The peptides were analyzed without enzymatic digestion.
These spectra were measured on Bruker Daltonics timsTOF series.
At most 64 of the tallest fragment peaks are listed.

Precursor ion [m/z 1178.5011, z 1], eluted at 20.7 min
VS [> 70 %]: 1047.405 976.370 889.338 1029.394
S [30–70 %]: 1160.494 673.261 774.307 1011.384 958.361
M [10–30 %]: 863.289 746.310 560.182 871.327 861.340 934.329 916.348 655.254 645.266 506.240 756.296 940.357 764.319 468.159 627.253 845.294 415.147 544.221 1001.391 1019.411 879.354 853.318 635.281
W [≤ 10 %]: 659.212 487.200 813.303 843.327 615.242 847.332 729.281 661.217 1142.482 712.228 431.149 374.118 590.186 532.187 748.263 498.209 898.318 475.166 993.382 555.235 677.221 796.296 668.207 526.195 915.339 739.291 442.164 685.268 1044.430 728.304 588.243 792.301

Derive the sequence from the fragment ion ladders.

The precursor at m/z 1178.5011, charge 1+, has a neutral mass of 1177.494 Da.

From a start of water plus a proton (19.018), the y ions read from the C-terminal end:
y(n) 506.240: +487.222 = an unread stretch
y(n) 635.281: +129.041 = E
y(n) 764.319: +129.038 = E
y(n) 879.354: +115.035 = D
MH+ exceeds the last y ion by 299.15, corresponding to perhaps L/I + W (order unknown)

From the N-terminus, the b series, with one proton (1.007) as its origin:
b(n) 544.221: +543.214 = an unread stretch
b(n) 673.261: +129.040 = E
b(n) 774.307: +101.046 = T
b(n) 889.338: +115.031 = D
b(n) 976.370: +87.032 = S
b(n) 1047.405: +71.035 = A
Beyond the last b ion, up to the whole peptide (MH+, less water): 113.09 = L/I

Reading, N- to C-terminus: (299.15 Da)DEETDSAL (unresolved stretches are given as masses). L stands for leucine or isoleucine, which have the same mass.

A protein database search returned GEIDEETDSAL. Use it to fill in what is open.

299.15 Da is GEI, whose residues add up to 299.148.
Its calculated mass is 1177.499 Da, and the precursor gives 1177.494.

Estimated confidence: firm
Ions assigned:
| m/z | ion |
|---|---|
| 1047.405 | b10+ |
| 976.370 | b9+ |
| 889.338 | b8+ |
| 1029.394 | b10-H2O+ |
| 1160.494 | p-H2O+ |
| 673.261 | b6+ |
| 774.307 | b7+ |
| 958.361 | b9-H2O+ |
| 746.310 | y7-H2O+ |
| 871.327 | b8-H2O+ |
| 861.340 | y8-H2O+ |
| 655.254 | b6-H2O+ |
| 645.266 | a6+ |
| 506.240 | y5+ |
| 756.296 | b7-H2O+ |
| 764.319 | y7+ |
| 544.221 | b5+ |
| 1019.411 | a10+ |
| 879.354 | y8+ |
| 635.281 | y6+ |
| 487.200 | int. EIDE |
| 374.118 | int. DEE |
| 475.166 | int. DEET |